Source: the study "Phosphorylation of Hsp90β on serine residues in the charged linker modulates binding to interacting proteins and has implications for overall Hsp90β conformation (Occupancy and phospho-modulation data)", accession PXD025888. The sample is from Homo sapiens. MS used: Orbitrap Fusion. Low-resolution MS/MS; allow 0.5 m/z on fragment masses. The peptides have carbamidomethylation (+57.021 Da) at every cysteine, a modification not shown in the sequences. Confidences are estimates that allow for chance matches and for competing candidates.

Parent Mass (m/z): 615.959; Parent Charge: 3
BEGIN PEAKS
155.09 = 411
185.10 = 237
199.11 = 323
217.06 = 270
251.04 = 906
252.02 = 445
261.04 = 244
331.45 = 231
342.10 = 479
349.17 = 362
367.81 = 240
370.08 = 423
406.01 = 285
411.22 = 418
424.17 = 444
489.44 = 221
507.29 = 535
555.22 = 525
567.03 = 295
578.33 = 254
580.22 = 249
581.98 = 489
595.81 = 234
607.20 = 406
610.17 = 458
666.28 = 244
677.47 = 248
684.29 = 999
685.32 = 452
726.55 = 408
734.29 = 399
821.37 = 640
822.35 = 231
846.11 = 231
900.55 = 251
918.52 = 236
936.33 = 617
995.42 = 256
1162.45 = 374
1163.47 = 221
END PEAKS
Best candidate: K[Label:13C(6)15N(2)]SAEMEPEDSGGIHSQK[Label:13C(6)15N(2)]
Probability: 0.99
Close rivals: none found
Theoretical neutral mass: 1844.8545 Da; Bonds covered: 10 of 16; Taxon: Homo sapiens; Measured neutral mass: 1844.855 Da; Residues the ladder does not order: K1-E4, P7-E8, G12-I13, S15-Q16
Explained peaks: 684.29 -> b6, 821.37 -> y8, 936.33 -> y9, 507.29 -> y4, 555.22 -> b5, 581.98 -> y11++, 610.17 -> precursor-H2O+++, 685.32 -> b6 M+1, 424.17 -> b4, 370.08 -> y3, 411.22 -> y8++, 155.09 -> y1, 734.29 -> y7, 1162.45 -> y11, 677.47 -> y6, 666.28 -> b6-H2O, 367.81 -> y7++, 822.35 -> y8 M+1, 1163.47 -> y11 M+1